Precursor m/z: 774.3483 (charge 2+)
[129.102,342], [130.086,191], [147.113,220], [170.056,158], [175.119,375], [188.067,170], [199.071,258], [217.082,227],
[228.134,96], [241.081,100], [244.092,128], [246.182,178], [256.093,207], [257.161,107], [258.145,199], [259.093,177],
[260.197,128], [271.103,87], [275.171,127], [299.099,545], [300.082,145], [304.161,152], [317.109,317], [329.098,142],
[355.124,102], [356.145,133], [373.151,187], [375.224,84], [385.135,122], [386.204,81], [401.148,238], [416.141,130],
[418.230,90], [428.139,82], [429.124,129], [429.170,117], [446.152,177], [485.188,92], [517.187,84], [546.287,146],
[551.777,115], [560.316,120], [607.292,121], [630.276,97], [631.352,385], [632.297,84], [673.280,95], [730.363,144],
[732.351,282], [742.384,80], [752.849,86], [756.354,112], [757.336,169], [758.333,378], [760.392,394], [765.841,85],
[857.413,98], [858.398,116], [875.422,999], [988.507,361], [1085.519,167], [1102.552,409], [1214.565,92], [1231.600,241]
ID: [Carbamyl]-GSEENLDEAREQK
Chance of being right: 99%
Modifications: carbamylation on the N-terminus
Calculated mass: 1546.6859 Da
Precursor mass error: -2.5 ppm
Cleavages seen: 10 of 12
From protein: Alpha-adducin (ADD1, P35611)
Species: Homo sapiens
Stretches of unproven order: G1-S2, R10-E11
Fragment assignments:
* 147.113 = y1
* 275.171 = y2
* 560.316 = y4
* 631.352 = y5
* 760.392 = y6
* 875.422 = y7
* 988.507 = y8
* 1102.552 = y9
* 551.777 = y9^2
* 1231.600 = y10
* 188.067 = b2
* 317.109 = b3
* 446.152 = b4
* 673.280 = b6
* 129.102 = y1-H2O
* 130.086 = y1-NH3
* 257.161 = y2-H2O
* 258.145 = y2-NH3
* 386.204 = y3-H2O
* 742.384 = y6-H2O
* 857.413 = y7-H2O
* 858.398 = y7-NH3
* 1085.519 = y9-NH3
* 1214.565 = y10-NH3
* 607.292 = y10-H2O^2
* 170.056 = b2-H2O
* 299.099 = b3-H2O
* 428.139 = b4-H2O
* 765.841 = precursor-NH3^2
* 199.071 = SE-H2O internal
* 217.082 = SE internal
* 228.134 = NL internal
* 241.081 = EE-H2O internal
* 244.092 = EN internal
* 259.093 = EE internal

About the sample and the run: The specimen is from Homo sapiens. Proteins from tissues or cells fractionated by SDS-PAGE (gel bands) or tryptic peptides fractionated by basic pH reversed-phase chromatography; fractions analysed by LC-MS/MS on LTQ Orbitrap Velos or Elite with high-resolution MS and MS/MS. Conditions of this sample: clinical group: histologically normal; time: fetal; material: heart; extract: basic reversed-phase peptide fractionation; method: basic reversed-phase fractionation, LTQ Orbitrap Elite; fraction: 18. Digested with trypsin. Acquired with HCD fragmentation.